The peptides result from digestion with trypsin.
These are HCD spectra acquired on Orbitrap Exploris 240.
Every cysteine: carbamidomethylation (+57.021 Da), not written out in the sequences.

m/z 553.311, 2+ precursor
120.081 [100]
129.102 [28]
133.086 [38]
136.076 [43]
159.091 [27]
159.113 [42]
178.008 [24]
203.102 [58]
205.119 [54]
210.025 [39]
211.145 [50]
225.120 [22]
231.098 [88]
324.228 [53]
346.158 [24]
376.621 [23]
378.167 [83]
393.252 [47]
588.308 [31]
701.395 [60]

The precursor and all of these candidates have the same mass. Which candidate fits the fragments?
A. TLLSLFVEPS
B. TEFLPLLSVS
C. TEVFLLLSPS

Answer: B

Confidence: secure, 99%
Fragment assignments: 120.081 [immonium F], 231.098 [b2], 378.167 [b3], 701.395 [b6], 203.102 [a2], 205.119 [y2], 324.228 [internal LPL], 211.145 [internal LP], 588.308 [b5]